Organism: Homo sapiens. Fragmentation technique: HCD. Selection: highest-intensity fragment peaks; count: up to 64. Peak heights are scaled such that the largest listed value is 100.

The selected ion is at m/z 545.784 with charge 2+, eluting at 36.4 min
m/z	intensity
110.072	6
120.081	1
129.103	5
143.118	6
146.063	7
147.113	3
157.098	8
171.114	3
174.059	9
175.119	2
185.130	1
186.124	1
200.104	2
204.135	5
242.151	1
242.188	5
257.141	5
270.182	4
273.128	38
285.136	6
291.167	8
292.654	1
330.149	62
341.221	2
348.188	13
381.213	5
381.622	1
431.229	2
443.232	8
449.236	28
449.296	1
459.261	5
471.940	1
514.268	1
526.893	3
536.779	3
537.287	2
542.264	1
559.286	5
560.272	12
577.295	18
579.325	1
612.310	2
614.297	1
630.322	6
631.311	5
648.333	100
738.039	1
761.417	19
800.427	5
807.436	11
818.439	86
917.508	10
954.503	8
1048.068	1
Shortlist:
  [+42.0106]-MVGIAQTGSGK (confidence 0.99)
Mods: acetylation on the N-terminus
Elemental formula: C45H79N13O16S
Theoretical neutral mass: 1089.5488 Da
Matched intensity: 89%
Bonds covered: 10 of 10
Protein: Probable ATP-dependent RNA helicase DDX17 (DDX17, Q92841)
Protein positions: 211-221
Organism: Homo sapiens
Residues the ladder does not order: none
Peak identities: y1-H2O = 129.103, internal GI-CO = 143.118, a1 = 146.063, y1 = 147.113, internal VG = 157.098, internal GI = 171.114, b1 = 174.059, internal IA = 185.130, y2-H2O = 186.124, internal AQ = 200.104, y2 = 204.135, internal GIA = 242.151, internal VGI = 270.182, b2 = 273.128, y3 = 291.167, b3 = 330.149, internal VGIA = 341.221, y4 = 348.188, y8++ = 381.213, y5-H2O = 431.229, b4 = 443.232, y5 = 449.236, y10++ = 459.261, b5 = 514.268, prec-H2O++ = 536.779, y6-H2O = 559.286, y6-NH3 = 560.272, y6 = 577.295, y7-H2O = 630.322, y7-NH3 = 631.311, y7 = 648.333, y8 = 761.417, y9-H2O = 800.427, y9 = 818.439, y10 = 917.508